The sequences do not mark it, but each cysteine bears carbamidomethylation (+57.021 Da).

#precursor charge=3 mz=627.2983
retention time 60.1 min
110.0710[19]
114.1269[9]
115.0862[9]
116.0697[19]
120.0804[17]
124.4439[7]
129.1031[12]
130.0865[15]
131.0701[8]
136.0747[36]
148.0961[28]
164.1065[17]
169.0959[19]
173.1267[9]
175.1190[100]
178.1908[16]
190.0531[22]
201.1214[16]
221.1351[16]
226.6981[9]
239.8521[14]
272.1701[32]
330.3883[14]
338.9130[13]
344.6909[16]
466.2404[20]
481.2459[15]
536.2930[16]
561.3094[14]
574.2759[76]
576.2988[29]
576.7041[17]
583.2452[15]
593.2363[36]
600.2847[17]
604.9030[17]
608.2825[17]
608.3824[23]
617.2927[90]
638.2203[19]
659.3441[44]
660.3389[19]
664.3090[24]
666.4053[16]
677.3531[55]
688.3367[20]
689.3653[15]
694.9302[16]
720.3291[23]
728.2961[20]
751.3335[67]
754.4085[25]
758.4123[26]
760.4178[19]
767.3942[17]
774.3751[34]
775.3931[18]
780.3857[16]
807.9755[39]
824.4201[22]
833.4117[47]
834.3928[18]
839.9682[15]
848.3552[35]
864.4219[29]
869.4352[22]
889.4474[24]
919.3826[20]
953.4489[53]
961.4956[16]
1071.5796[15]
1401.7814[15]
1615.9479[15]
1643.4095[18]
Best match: (me2)-SPYTVTVGQACNPAACR - 0.90
Elemental formula: C78H126N24O26S2
Calculated monoisotopic mass: 1878.8717 Da
Precursor error: +0.8 ppm
Bond coverage: 8 of 16
Protein match: Filamin-A (Flna, Q8BTM8)
Location: 468-484
Organism: Mus musculus
Measured neutral mass: 1878.873 Da
Order not fixed by the main ion series: Y3-V5, V7-Q9, C11-N12, P13-C16
Peak annotations:
| m/z | ion |
|---|---|
| 116.0697 | b1 |
| 136.0747 | immonium Y |
| 175.1190 | y1 |
| 574.2759 | y5 |
| 576.2988 | b5 |
| 659.3441 | b6-H2O |
| 677.3531 | b6 |
| 758.4123 | b7-H2O |
| 834.3928 | y15^2+ |
| 848.3552 | y7 |
| 919.3826 | y8 |
| 961.4956 | b9 |

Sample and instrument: Source species: Mus musculus. Conditions of this sample: strain: C57BL/6; material: primary cortical neurons (embryonic, 7 days in vitro); medium: neurobasal medium with B27; extract: N-terminal peptide enrichment (TAILS); fraction: fraction 1. Protease for the digest: trypsin. Mass spectrometer: LTQ Orbitrap. Fragmentation method: HCD.